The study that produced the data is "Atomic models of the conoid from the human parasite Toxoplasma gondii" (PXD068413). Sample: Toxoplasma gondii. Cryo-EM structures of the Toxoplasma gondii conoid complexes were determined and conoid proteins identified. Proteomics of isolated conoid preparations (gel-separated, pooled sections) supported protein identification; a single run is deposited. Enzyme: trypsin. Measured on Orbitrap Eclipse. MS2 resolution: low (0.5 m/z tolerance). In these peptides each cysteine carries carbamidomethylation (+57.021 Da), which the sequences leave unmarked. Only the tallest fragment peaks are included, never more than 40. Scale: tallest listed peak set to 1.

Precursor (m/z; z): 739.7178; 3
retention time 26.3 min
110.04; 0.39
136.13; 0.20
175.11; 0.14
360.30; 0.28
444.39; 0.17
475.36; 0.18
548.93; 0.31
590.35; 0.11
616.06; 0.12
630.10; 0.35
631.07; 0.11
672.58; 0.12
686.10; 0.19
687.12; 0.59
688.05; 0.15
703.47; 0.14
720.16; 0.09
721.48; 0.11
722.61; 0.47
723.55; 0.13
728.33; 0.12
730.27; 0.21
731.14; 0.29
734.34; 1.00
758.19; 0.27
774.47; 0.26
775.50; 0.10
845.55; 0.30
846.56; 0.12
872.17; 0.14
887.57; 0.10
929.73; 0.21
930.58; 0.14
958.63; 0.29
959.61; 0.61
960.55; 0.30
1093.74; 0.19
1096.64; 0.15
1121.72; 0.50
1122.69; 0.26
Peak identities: immonium H (110.04), immonium Y (136.13), y1 (175.11), y3 (360.30), b9++ or y12+++ (444.39), y4 (475.36), y10++ (548.93), y5 (590.35), b12++ (630.10), b6 (672.58), b13++ (687.12), y6 (703.47), b14++ (722.61), y14++ (730.27), b15++ (758.19), y7 (774.47), y7 isotope (775.50), y8 (845.55), y8 isotope (846.56), b17++ (872.17), b9 (887.57), b18++ (929.73), b10 (958.63), y9 (959.61), y9 isotope (960.55), y10 (1096.64), b11 (1121.72), b11 isotope (1122.69)
Ranked matches:
  RTISTLSAGAYHNAAIDDKGR (prob. 99%)
Intensity explained: 73% | From protein: Myosin H (TGME49_243250, A0A125YQD4) | Location: 1247-1267